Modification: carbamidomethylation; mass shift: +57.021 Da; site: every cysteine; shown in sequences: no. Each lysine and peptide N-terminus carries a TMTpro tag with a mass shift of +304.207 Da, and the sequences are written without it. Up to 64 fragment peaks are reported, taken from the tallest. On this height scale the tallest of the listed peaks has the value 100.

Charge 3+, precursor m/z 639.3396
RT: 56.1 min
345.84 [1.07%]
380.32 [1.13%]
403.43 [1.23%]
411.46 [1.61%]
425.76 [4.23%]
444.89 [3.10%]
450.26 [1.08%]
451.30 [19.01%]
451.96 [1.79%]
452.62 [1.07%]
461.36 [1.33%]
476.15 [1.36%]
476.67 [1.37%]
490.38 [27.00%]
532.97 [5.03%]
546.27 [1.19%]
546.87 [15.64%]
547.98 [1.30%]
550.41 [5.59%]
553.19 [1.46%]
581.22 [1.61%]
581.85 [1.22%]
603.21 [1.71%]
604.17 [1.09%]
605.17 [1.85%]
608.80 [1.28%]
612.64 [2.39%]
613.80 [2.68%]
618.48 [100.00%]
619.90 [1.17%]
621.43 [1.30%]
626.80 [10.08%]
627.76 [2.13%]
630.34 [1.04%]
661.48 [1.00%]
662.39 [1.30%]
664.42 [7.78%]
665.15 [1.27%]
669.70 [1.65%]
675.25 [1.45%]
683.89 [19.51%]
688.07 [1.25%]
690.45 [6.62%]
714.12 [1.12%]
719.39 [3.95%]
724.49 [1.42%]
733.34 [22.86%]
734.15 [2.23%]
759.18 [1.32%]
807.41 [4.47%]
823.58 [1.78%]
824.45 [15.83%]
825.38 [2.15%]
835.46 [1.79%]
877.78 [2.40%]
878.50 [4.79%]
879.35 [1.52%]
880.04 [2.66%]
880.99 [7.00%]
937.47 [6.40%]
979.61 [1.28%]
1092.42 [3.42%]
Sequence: TFHCEICNVK (very strong, 99%)
PTMs: only the fixed ones
Calculated mass: 1914.9941 Da
Mass error: +1.5 ppm
Matched intensity: 49%
Bond coverage: 7 of 9
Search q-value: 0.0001
Peak assignments: 451.30: y1 +K, 550.41: y2 +V, 664.42: y3 +N, 824.45: y4 +C, 937.47: y5 +I, 613.80: y7²⁺ +CE, 690.45: b3 +TFH, 425.76: b4²⁺ +C, 490.38: b5²⁺ +E, 1092.42: b6 +I, 546.87: b6²⁺, 626.80: b7²⁺ +C, 683.89: b8²⁺ +N, 733.34: b9²⁺ +V, 807.41: y4-NH3, 825.38: y4 iso1

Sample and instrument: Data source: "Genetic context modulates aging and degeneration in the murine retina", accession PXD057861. Material from Mus musculus was analysed. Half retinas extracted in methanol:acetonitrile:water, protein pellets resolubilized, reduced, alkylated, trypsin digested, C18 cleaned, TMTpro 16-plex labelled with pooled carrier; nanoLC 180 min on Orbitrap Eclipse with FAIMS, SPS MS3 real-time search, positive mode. Conditions of this sample: material: retina; mixed conditions: nine mouse strains at 4, 12 and 18 months, both sexes, plus pooled carrier channel. Cleaved with trypsin. MS2 spectra: CID, acquired on Orbitrap Eclipse. Fragment m/z values are accurate only to about 0.5.